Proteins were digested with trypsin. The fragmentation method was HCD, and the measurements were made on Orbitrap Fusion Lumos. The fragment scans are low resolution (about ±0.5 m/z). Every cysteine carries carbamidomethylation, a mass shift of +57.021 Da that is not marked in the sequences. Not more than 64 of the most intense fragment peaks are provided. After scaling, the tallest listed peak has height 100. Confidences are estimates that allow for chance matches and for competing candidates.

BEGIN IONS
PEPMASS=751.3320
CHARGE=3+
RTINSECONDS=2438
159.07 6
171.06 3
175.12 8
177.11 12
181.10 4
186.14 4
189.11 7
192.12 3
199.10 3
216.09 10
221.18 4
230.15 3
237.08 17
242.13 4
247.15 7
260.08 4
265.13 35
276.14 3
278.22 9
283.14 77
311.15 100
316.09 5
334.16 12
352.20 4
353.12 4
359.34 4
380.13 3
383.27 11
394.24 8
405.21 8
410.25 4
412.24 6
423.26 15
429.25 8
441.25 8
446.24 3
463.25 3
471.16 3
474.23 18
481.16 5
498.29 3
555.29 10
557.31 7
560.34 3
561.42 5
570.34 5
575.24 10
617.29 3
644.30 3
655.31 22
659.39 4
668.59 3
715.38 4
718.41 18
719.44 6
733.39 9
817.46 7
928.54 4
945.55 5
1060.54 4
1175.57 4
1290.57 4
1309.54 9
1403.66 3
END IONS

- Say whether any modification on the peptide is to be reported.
  No, nothing to report.

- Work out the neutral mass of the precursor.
  It is 2250.974 Da, since (m/z − 1.00728) × 3 gives that value.

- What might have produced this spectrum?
  1. SQQTFQELDDDQVYGDAHR [near certain]

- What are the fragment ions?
  175.12 = y1, 192.12 = y3(2+), 199.10 = b2-NH3, 216.09 = b2, 278.22 = y5(2+), 383.27 = y3, 498.29 = y4, 555.29 = y5, 575.24 = b5-NH3, 718.41 = y6 or b12(2+), 817.46 = y7, 928.54 = y8-NH3, 1060.54 = y9, 1175.57 = y10, 1290.57 = y11, 1403.66 = y12